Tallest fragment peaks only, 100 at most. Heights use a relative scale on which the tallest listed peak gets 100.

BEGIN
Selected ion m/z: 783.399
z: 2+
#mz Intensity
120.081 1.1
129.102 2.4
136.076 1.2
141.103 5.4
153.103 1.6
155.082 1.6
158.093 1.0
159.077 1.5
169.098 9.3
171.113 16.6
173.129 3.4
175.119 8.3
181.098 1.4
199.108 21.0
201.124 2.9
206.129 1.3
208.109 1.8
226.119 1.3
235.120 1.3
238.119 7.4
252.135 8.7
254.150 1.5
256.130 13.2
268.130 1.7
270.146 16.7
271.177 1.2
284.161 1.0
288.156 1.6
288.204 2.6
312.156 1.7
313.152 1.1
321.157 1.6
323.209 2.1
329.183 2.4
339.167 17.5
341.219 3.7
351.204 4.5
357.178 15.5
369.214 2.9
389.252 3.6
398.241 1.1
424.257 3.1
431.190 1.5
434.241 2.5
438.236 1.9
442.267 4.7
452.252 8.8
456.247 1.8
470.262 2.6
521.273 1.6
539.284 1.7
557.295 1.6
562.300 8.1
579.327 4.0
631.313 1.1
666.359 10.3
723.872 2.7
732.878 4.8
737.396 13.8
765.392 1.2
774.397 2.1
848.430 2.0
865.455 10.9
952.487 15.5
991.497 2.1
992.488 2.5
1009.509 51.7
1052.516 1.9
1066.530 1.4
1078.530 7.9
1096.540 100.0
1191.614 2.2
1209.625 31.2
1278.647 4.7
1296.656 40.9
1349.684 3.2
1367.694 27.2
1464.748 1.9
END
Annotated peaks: no assignments
Suggested sequence: no peptide assigned
Precursor neutral mass: 1564.783 Da

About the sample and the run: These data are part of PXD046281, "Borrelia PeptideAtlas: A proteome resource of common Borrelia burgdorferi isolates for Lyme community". Taxonomy: Borreliella burgdorferi.